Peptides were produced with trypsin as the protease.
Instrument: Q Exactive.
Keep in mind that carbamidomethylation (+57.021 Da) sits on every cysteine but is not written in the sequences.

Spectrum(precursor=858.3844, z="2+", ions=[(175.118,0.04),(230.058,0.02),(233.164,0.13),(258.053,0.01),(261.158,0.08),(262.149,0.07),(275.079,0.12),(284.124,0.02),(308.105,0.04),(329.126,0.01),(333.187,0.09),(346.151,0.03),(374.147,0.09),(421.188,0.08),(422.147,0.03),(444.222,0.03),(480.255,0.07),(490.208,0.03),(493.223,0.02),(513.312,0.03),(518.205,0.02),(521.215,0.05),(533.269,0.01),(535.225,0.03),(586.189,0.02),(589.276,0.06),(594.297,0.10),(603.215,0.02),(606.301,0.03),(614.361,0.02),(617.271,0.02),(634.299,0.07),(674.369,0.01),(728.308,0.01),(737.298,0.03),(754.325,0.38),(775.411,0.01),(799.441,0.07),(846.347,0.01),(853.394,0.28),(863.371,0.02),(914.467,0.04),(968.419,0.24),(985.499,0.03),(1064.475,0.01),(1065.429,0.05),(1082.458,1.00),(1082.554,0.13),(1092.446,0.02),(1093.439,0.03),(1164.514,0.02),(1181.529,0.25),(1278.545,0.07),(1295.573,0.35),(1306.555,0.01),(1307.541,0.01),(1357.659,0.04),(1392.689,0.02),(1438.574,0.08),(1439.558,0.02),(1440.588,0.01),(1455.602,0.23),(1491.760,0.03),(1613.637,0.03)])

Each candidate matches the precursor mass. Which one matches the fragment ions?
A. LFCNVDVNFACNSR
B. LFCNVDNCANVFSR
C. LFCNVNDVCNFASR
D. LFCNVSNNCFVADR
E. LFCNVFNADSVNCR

C, LFCNVNDVCNFASR. The b and y ion matches total 12 for A, 14 for B, 18 for C, 10 for D and 10 for E.

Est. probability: 99%
Interpreted peaks: y1 (175.118); y2 (262.149); y3 (333.187); y4 (480.255); y5 (594.297); y6 (754.325); y7 (853.394); y8 (968.419); y9 (1082.458); y10 (1181.529); y11 (1295.573); y12 (1455.602); y12++ (728.308); b2 (261.158); b3 (421.188); b4 (535.225); b5 (634.299); b7 (863.371); y6-NH3 (737.298); y9-NH3 (1065.429); y10-NH3 (1164.514); y11-NH3 (1278.545); y12-NH3 (1438.574); b4-NH3 (518.205); b5-NH3 (617.271); b7-NH3 (846.347); a2 (233.164); a5 (606.301); internal CN (275.079); internal FC (308.105); internal CNV (374.147); internal FCN (422.147); internal FCNV (521.215)